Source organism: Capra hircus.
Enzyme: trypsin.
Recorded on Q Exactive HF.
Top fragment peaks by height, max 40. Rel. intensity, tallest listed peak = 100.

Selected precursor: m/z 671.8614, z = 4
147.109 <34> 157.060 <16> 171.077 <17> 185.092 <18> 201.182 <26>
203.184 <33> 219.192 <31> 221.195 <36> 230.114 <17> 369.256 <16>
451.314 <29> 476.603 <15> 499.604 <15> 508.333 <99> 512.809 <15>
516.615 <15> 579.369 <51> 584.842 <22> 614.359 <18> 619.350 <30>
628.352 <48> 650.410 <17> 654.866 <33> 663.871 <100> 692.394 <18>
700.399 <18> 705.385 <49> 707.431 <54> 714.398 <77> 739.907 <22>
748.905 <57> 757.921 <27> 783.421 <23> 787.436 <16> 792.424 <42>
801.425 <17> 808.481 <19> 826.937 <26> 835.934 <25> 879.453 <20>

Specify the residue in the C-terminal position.
Lysine [K].

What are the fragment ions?
ion	m/z
b1^2	369.256
y1	451.314
y2	508.333
b4^2	512.809
y3	579.369
b6^2	584.842
b7-H2O^2	619.350
b7^2	628.352
y4	650.410
b8-H2O^2	654.866
b8^2	663.871
b9-H2O^2	705.385
y5	707.431
b9^2	714.398
b10-H2O^2	748.905
b10^2	757.921
b11-H2O^2	792.424
b11^2	801.425
y6	808.481
b12-H2O^2	835.934
b13-H2O^2	879.453

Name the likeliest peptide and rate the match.
* [+304.2054]-K[+304.2054]EGTGSSATSSSSTTGAAGK[+304.2054] [confident, 99%]

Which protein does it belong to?
MPN domain-containing protein (A0A8C2SB25), residues 5 to 24 (other genes whose proteins hold it: 1).

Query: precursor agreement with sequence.
Error -8.5 ppm vs. calculated m/z 671.8671.

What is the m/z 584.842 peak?
That peak, m/z 584.842, is b6^2: the first 6 residues (KEGTGS), charge 2+.